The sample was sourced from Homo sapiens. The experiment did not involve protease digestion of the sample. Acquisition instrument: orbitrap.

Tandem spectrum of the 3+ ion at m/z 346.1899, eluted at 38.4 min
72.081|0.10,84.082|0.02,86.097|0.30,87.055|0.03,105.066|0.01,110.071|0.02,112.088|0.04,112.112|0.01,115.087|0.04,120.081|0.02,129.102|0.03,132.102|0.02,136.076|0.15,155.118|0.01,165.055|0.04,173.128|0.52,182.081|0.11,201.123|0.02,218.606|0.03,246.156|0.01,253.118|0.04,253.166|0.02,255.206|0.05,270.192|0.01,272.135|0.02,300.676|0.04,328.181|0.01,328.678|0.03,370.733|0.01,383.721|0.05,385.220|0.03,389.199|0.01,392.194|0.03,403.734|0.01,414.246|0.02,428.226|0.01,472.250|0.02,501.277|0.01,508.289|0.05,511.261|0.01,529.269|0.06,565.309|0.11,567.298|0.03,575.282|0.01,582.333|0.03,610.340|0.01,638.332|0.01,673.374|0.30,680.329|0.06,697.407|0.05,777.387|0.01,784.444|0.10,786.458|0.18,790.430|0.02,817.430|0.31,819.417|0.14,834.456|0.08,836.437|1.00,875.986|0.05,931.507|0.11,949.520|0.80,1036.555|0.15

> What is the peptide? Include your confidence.
1. SIRDGVRAY (99%)

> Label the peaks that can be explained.
y1 = 182.081, y2 = 253.118, y4 = 508.289, y5 = 565.309, y6 = 680.329, y7 = 836.437, y8 = 949.520, b2 = 201.123, b4 = 472.250, b5 = 529.269, b7 = 784.444, y3-NH3 = 392.194, y7-NH3 = 819.417, y8-H2O = 931.507, b5-H2O = 511.261, b7-H2O²⁺ = 383.721, a2 = 173.128, a5 = 501.277, precursor = 1036.555, int. IR = 270.192, int. RD = 272.135, int. IRD = 385.220, int. RDGV = 428.226, V immonium = 72.081, L/I immonium = 86.097, R-NH3 immonium = 112.088, Y immonium = 136.076

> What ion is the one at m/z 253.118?
m/z: 253.118 | Ion: y2 | Description: the last 2 residues (AY), charge 1+